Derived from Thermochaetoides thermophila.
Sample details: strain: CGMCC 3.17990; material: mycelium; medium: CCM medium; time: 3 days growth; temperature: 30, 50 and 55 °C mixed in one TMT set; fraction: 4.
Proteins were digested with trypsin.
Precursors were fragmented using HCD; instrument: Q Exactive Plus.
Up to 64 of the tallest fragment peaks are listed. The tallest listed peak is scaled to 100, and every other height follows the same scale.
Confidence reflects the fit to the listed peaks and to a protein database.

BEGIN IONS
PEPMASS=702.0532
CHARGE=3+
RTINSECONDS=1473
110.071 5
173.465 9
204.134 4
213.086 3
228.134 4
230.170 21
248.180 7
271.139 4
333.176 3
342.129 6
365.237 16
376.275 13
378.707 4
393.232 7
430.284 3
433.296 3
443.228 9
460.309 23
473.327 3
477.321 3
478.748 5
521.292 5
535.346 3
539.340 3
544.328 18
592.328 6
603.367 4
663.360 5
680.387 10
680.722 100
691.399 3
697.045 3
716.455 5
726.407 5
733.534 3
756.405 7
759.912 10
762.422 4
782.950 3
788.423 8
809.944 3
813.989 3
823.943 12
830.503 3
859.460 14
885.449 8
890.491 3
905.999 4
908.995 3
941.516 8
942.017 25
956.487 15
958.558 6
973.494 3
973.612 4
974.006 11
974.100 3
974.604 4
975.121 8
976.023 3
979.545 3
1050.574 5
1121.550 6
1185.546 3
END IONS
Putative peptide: [+229.1629]-YM[+15.9949]IGC[+57.0215]ISDWK[+229.1629]K[+229.1629] (prob. 0.90)
PTMs: a TMT 6/10/11-plex tag on the N-terminus, oxidation on M2, carbamidomethylation on C5, a TMT 6/10/11-plex tag on K10 and a TMT 6/10/11-plex tag on K11
Precursor mass error: -4.2 ppm
Intensity explained: 38%
Cleavages seen: 6 of 10
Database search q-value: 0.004
Source protein: Methyltransferase-like protein (CTHT_0004390, G0RZV9)
Location: 184-194
Order not shown by the fragments: G4-D8
Annotated peaks: 376.275 (y1), 733.534 (y2), 460.309 (y3++), 726.407 (y8++), 782.950 (y9++), 393.232 (b1), 1185.546 (b8), 1121.550 (b8-CH4SO), 365.237 (a1), 680.722 (prec-CH4SO+++), 230.170 (whole tag)